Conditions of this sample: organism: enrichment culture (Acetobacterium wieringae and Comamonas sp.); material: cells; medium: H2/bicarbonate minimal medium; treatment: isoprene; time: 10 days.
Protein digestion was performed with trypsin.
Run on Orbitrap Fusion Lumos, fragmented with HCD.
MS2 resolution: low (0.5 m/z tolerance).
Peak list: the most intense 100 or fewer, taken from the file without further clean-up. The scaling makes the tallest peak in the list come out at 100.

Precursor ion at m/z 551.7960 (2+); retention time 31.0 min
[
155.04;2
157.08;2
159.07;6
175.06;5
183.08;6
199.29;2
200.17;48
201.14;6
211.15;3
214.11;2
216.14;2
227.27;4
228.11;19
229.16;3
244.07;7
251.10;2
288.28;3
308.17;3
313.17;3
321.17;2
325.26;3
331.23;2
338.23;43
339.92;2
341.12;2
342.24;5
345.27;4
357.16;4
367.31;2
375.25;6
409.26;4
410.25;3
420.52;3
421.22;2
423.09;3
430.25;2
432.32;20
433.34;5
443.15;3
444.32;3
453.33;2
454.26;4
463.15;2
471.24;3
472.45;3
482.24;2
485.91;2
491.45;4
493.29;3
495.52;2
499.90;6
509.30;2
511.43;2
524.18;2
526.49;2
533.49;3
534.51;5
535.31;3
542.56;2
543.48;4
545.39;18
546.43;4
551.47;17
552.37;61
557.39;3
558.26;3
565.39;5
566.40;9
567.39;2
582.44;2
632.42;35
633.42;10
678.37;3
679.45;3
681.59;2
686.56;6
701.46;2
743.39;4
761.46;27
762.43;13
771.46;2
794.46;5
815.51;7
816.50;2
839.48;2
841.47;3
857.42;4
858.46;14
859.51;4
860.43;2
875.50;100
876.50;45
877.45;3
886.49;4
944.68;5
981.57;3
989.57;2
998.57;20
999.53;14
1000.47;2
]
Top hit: NLNESLGSLR [near certain, 99%]
Formula: C45H79N15O17
Theoretical neutral mass: 1101.5778 Da
Peak labels:
y2 288.28
y3 375.25
y4 432.32
y5 545.39
y6 632.42
y7 761.46
y8 875.50
b2 228.11
b3 342.24
b4 471.24
b5 558.26
b8 815.51
y8-NH3 858.46
b2-NH3 211.15
b3-NH3 325.26
b4-H2O 453.33
b4-NH3 454.26
a2 200.17
y4 iso1 433.34
y5 iso1 546.43
y6 iso1 633.42
y7 iso1 762.43
b8 iso1 816.50
y8-NH3 iso1 859.51
y8 iso1 876.50